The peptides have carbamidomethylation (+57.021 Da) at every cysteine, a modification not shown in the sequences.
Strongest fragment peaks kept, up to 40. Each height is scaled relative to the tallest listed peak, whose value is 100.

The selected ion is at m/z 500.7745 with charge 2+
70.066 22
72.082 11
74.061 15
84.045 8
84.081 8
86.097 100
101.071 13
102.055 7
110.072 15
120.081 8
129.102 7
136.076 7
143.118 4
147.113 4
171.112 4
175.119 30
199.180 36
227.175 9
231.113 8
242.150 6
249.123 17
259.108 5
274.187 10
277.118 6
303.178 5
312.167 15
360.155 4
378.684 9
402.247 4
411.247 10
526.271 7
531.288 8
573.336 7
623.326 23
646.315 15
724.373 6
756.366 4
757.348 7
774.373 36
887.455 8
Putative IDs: {"ILQDEVQR": 0.99}
Modified residues: none
Calculated mass: 999.5349 Da
Error: -0.5 ppm
Intensity explained: 60%
Bond coverage: 7 of 7
Protein match: ABC transporter, ATP-binding protein (MXAN_4102, Q1D4Z3)
Protein's organism: Myxococcus xanthus
Observed mass: 999.534 Da
Order not shown by the fragments: none
Labelled peaks:
72.082	imm. V
84.045	imm. E-H2O
86.097	imm. L/I
101.071	imm. Q
102.055	imm. E
175.119	y(1)+
199.180	a(2)+
227.175	b(2)+
242.150	internal-LQ
303.178	y(2)+
378.684	y(6)-H2O++
402.247	y(3)+
531.288	y(4)+
646.315	y(5)+
756.366	y(6)-H2O+
757.348	y(6)-NH3+
774.373	y(6)+
887.455	y(7)+
Looks chimeric with: EFTPDVHR (2+), giving b(2)+ 277.118, y(3)+ 411.247, y(4)+ 526.271, y(5)+ 623.326, y(6)+ 724.373

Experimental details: The sample is from Myxococcus xanthus DK 1622. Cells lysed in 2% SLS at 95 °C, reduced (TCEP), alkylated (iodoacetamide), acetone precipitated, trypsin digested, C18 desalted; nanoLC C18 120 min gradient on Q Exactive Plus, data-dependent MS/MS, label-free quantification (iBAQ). Sample details: strain: DK1622 derivative. Digest: trypsin.